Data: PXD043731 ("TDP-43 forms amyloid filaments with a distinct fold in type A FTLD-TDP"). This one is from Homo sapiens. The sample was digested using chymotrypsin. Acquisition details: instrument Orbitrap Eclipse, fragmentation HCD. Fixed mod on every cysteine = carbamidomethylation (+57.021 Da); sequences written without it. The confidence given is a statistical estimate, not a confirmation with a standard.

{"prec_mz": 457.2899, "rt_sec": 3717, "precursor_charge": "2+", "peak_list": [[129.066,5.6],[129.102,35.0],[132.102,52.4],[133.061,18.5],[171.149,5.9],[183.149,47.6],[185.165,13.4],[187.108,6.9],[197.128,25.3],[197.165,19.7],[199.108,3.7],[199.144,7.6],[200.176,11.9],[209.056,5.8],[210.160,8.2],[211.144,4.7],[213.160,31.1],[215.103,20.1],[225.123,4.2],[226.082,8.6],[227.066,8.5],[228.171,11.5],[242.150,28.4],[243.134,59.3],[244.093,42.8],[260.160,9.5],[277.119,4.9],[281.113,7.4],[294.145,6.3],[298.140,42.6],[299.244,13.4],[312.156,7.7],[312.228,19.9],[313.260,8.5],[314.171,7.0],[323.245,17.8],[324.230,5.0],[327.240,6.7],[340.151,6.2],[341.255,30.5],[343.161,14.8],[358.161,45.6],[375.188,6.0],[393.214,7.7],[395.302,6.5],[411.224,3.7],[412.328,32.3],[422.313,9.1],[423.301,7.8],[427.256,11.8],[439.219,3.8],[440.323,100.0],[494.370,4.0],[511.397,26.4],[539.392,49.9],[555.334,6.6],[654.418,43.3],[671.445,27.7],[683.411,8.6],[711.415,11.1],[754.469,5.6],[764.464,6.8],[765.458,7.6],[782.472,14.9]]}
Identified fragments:
y1: 132.102
y2: 260.160
y3: 375.188
b2: 228.171
b3: 341.255
b4: 440.323
b5: 539.392
b6: 654.418
b7: 782.472
y2-H2O: 242.150
y2-NH3: 243.134
y3-NH3: 358.161
b2-H2O: 210.160
b2-NH3: 211.144
b3-H2O: 323.245
b3-NH3: 324.230
b4-H2O: 422.313
b4-NH3: 423.301
b7-H2O: 764.464
b7-NH3: 765.458
a2: 200.176
a3: 313.260
a4: 412.328
a5: 511.397
internal VV-CO: 171.149
internal VL-CO: 185.165
internal VD-CO: 187.108
internal VV: 199.144
internal VL: 213.160
internal VD: 215.103
internal DQ: 244.093
internal VLV: 312.228
internal VVD: 314.171
internal VDQ: 343.161
internal LVVD: 427.256
Candidates:
- KVLVVDQL (confident)
PTMs: none
Precursor mass error: +0.9 ppm
Share of listed intensity explained: 68%
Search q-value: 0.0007
Protein's organism: Homo sapiens
Observed mass: 912.565 Da
Stretches of unproven order: K1-V2